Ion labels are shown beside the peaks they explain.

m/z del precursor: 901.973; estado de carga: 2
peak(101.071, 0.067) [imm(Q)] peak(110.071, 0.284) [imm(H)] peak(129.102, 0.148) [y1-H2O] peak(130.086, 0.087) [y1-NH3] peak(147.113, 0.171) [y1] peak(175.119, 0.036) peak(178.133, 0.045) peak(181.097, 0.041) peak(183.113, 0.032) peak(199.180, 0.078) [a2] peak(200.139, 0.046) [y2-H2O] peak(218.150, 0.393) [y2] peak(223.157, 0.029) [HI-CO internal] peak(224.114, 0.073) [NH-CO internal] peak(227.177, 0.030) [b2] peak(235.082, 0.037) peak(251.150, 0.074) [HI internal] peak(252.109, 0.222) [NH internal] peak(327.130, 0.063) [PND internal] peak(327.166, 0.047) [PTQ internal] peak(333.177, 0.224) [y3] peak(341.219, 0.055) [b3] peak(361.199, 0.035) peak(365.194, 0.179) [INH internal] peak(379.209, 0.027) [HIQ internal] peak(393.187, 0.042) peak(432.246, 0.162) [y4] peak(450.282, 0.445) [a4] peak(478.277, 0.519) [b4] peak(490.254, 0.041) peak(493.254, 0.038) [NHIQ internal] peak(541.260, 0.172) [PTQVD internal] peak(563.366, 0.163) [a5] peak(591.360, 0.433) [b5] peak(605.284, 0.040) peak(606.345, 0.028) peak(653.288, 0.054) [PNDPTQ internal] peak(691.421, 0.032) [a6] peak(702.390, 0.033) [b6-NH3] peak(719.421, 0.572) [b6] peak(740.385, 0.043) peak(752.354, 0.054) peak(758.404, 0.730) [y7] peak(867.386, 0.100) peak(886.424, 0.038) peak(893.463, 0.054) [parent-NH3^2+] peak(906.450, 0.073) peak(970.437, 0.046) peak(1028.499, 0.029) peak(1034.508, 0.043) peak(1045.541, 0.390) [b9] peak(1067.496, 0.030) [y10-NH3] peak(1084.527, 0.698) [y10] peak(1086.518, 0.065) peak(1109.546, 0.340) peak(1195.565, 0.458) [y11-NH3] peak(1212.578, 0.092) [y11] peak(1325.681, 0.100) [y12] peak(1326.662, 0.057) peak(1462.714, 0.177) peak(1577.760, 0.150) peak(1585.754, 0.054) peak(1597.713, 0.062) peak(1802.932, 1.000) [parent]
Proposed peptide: IINHIQPNDPTQVDAK 0.99
Molecular formula: C78H127N23O26 | Bond coverage: 10 of 15 | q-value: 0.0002

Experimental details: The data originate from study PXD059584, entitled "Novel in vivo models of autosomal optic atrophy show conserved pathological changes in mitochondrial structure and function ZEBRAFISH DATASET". Sample: Danio rerio. Sample details: material: larval heads. Proteins were subjected to digestion with trypsin. Spectrometer: Q Exactive. Fragment peaks have been charge-reduced to 1+ wherever their charge could be determined.